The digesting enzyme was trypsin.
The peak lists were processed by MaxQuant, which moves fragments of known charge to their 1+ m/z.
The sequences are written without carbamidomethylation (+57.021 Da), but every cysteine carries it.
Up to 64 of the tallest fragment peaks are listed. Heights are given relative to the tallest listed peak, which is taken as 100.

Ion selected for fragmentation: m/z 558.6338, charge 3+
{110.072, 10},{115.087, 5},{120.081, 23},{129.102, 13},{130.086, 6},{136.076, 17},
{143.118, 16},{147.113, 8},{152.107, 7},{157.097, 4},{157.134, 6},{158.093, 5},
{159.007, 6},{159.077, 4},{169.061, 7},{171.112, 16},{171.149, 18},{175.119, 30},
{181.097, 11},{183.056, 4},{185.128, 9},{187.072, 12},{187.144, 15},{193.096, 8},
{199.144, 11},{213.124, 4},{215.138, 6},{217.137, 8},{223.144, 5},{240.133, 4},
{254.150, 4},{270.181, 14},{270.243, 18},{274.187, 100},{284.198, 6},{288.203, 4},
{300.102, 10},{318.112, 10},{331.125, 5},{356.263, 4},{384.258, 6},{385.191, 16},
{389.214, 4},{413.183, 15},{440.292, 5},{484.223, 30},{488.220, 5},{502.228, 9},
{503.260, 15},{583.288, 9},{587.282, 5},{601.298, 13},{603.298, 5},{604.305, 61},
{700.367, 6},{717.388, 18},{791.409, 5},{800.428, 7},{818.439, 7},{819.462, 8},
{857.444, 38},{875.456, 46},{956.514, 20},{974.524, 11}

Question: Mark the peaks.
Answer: 175.119 y(1) +R, 274.187 y(2) +V, 389.214 y(3) +D, 503.260 y(4) +N, 604.305 y(5) +T, 717.388 y(6) +I, 818.439 y(7) +T, 875.456 y(8) +G, 974.524 y(9) +V, 187.072 b(2) +EG, 318.112 b(3) +M, 502.228 b(5) +IA, 601.298 b(6) +V, 700.367 b(7) +V, 158.093 y(1)-NH3, 587.282 y(5)-NH3, 800.428 y(7)-H2O, 857.444 y(8)-H2O, 956.514 y(9)-H2O, 169.061 b(2)-H2O, 300.102 b(3)-H2O, 413.183 b(4)-H2O, 484.223 b(5)-H2O, 583.288 b(6)-H2O, 159.077 a(2), 129.102 int(VG-CO), 143.118 int(AV-CO), 157.097 int(VG), 157.134 int(IA-CO), 171.112 int(AV), 171.149 int(VV-CO), 185.128 int(IA), 187.144 int(TI-CO), 199.144 int(VV), 215.138 int(TI), 270.181 int(AVV), 284.198 int(IAV), 331.125 int(TND)

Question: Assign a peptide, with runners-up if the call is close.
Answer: EGMIAVVVGTITNDVR
Assignment confidence: 0.99

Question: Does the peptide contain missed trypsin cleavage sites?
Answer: No missed cleavages.

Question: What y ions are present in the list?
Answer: y1, y2, y3, y4, y5, y6, y7, y8 and y9.

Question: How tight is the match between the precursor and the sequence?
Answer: Since the calculated m/z is 558.6345, the error works out to -1.3 ppm.